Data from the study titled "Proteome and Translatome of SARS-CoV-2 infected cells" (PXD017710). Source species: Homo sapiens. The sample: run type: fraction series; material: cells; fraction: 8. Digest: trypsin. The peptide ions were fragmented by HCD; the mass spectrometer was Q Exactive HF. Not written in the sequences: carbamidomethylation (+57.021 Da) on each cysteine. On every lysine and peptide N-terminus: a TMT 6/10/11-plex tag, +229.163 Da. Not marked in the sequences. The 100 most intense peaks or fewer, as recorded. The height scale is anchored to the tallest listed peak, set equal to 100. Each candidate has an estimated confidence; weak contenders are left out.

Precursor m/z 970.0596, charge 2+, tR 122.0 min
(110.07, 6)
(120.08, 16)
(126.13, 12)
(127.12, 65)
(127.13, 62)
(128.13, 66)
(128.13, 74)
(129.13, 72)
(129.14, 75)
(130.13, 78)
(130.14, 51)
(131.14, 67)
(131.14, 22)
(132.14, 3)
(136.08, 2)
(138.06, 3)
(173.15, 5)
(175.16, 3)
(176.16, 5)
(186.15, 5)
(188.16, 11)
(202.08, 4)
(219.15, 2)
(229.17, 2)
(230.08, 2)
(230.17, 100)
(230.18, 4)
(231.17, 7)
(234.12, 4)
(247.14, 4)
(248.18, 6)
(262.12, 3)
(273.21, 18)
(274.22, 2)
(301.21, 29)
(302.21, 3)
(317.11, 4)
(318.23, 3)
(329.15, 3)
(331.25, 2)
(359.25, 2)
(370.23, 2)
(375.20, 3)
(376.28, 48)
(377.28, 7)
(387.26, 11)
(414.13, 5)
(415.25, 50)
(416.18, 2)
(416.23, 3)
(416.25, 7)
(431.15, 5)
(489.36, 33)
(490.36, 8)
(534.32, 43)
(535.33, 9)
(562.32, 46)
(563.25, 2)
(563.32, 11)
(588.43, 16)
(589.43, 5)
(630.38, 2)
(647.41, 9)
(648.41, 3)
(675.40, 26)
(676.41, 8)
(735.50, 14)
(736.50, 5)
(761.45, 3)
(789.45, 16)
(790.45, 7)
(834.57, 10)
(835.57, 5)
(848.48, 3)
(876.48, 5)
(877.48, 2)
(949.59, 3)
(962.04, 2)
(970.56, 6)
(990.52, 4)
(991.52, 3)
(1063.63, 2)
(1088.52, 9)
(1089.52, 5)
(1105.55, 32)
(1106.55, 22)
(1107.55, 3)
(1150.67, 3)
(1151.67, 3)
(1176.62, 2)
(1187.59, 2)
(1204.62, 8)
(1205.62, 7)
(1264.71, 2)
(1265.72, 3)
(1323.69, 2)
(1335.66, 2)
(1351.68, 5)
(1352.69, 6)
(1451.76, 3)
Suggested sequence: ANFLNSNDVFVLK (99%)
Molecular formula: C84[13C]8H145N19[15N]2O24; Mass error: +3.4 ppm; Share of listed intensity explained: 94%; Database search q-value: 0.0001; Source protein: Villin-1 (VIL1, P09327); Location: 537-549; Taxon: Homo sapiens; Order not fixed by the main ion series: none
Peaks accounted for: 120.08 immonium F, 126.13 reporter, 127.12 reporter, 127.13 reporter, 128.13 reporter, 128.13 reporter, 129.13 reporter, 129.14 reporter, 130.13 reporter, 130.14 reporter, 131.14 reporter, 131.14 reporter, 132.14 reporter iso1, 202.08 int NS, 219.15 int VF-CO, 230.08 int ND, 230.17 cleaved tag, 231.17 cleaved tag iso1, 234.12 int NF-CO, 247.14 int VF, 262.12 int NF, 273.21 a1, 274.22 a1 iso1, 301.21 b1, 302.21 b1 iso1, 317.11 int SND, 329.15 int NDV, 359.25 y1-NH3, 375.20 int NFL, 376.28 y1, 377.28 y1 iso1, 387.26 a2, 415.25 b2, 416.18 int SNDV, 416.25 b2 iso1, 431.15 int NSND, 489.36 y2, 490.36 y2 iso1, 534.32 a3, 535.33 a3 iso1, 562.32 b3, 563.32 b3 iso1, 588.43 y3, 589.43 y3 iso1, 647.41 a4, 648.41 a4 iso1, 675.40 b4, 676.41 b4 iso1, 735.50 y4, 736.50 y4 iso1, 761.45 a5, 789.45 b5, 790.45 b5 iso1, 834.57 y5, 835.57 y5 iso1, 848.48 a6, 876.48 b6, 877.48 b6 iso1, 949.59 y6, 990.52 b7, 991.52 b7 iso1, 1063.63 y7, 1088.52 b8-NH3, 1089.52 b8-NH3 iso1, 1105.55 b8, 1106.55 b8 iso1, 1107.55 b8 iso2, 1150.67 y8, 1151.67 y8 iso1, 1176.62 a9, 1187.59 b9-NH3, 1204.62 b9, 1205.62 b9 iso1, 1264.71 y9, 1265.72 y9 iso1, 1323.69 a10, 1351.68 b10, 1352.69 b10 iso1